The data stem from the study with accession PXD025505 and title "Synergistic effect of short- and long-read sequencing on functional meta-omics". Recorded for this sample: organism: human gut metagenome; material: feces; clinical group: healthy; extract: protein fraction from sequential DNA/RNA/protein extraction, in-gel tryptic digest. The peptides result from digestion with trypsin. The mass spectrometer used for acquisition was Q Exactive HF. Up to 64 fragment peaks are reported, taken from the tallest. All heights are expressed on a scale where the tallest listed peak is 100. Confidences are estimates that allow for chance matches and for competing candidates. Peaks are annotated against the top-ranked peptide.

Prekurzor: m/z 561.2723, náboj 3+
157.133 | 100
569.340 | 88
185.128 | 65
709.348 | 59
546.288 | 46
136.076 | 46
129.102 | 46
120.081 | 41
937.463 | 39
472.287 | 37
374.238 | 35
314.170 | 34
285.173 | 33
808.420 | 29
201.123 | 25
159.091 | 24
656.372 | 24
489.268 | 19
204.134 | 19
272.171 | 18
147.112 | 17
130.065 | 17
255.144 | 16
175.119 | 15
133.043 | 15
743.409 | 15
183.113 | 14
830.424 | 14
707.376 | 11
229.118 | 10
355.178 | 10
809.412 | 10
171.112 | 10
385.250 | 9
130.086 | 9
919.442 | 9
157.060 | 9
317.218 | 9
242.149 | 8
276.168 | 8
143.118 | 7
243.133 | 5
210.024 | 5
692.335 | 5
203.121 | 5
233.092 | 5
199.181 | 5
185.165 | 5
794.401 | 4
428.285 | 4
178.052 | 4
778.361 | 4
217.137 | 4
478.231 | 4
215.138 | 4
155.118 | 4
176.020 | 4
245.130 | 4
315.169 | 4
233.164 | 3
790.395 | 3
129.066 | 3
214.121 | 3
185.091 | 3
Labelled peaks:
y1 +R	175.12
y2 +P	272.17
y3 +L	385.25
y4 +S	472.29
y5 +P	569.34
y5^2	285.17
y6 +S	656.37
y7 +S	743.41
y8 +S	830.42
b2 +FK	276.17
b5 +EWT	692.34
y2-NH3	255.14
imm F	120.08
imm C(cam)	133.04
imm W	159.09
Call: FKEWTC(+57.02)SSSPSLPR
Conf.: confident
Lower-ranked matches: n/a
Formula: C74H112N20O23S
Calculated monoisotopic mass: 1680.7930 Da
Precursor mass error: +1.2 ppm
Intensity explained: 31%
Cleavages seen: 10 of 13
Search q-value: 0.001
Specificity: one end was not made by the enzyme
Order not fixed by the main ion series: F1-K2, E3-T5